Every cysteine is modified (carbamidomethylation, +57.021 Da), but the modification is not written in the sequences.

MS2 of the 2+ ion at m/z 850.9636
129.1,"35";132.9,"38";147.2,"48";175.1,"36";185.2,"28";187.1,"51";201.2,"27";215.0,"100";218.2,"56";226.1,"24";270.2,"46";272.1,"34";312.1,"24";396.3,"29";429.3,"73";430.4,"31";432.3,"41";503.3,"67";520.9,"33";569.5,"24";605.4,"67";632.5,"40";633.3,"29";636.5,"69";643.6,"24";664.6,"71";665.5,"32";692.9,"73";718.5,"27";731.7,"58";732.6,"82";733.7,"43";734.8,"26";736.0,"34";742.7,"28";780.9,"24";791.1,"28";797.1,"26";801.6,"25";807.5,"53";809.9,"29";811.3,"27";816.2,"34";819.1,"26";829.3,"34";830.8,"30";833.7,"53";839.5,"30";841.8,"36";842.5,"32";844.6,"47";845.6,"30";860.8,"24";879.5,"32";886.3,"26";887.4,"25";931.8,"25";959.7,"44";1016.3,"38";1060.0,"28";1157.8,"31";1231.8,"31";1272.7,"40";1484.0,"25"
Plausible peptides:
  VGLVTPMRDGMNLVAK, high
Modified residues: none; Chemical formula: C73H129N21O21S2; Theoretical neutral mass: 1699.9113 Da; Matched intensity: 23%; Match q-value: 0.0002; Protein match: Trehalose-6-phosphate synthase (otsA, A0A1S1P7S5); Protein's organism: Methylorubrum extorquens
Assignments: {"129.1": "a2 or y1-H2O", "147.2": "y1", "201.2": "y2-NH3", "218.2": "y2", "270.2": "b3", "636.5": "b12 2+", "732.6": "y7", "733.7": "y7 13C", "742.7": "b14 2+", "801.6": "y15 2+", "841.8": "parent-H2O 2+", "1157.8": "b11", "1231.8": "y11", "1484.0": "b14"}

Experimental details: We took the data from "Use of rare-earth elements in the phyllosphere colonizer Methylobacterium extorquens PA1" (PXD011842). The origin of the sample is Methylorubrum extorquens PA1. Conditions of this sample: strain: PA1; material: bacterial cells. Digestion of the proteins employed trypsin. Instrument and fragmentation method: Orbitrap Fusion, HCD. Fragment tolerance: 0.5 m/z.